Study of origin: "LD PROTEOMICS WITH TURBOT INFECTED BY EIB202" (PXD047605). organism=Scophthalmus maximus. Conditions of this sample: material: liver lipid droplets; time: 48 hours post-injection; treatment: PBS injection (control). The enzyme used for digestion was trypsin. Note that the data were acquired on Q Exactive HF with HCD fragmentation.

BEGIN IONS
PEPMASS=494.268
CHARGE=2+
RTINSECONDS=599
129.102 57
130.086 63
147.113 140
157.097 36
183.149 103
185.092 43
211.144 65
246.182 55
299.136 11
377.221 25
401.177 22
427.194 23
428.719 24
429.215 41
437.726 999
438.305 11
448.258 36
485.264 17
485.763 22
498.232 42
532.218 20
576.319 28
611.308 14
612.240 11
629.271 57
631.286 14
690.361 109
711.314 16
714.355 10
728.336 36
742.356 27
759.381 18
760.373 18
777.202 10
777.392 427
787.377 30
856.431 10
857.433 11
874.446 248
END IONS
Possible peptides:
- LPSNQAMVK (prob. 99%)
Molecular formula: C42H74N12O13S | Theoretical neutral mass: 986.5219 Da | Matched intensity: 93% | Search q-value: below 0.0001 | Observed mass: 986.521 Da | Residues the ladder does not order: none
Explained peaks: y1-H2O (129.102) | y1-NH3 (130.086) | y1 (147.113) | int. PS-CO (157.097) | a2 (183.149) | int. PS (185.092) | b2 (211.144) | y2 (246.182) | int. PSN (299.136) | y3 (377.221) | int. SNQA (401.177) | int. PSNQ (427.194) | y8-H2O²⁺ (428.719) | y8-NH3²⁺ (429.215) | y8²⁺ (437.726) | y4 (448.258) | prec-H2O²⁺ (485.264) | int. PSNQA (498.232) | y5 (576.319) | int. PSNQAM (629.271) | y6 (690.361) | b7 (742.356) | y7-H2O (759.381) | y7-NH3 (760.373) | y7 (777.392) | y8-H2O (856.431) | y8-H2O 13C (857.433) | y8 (874.446)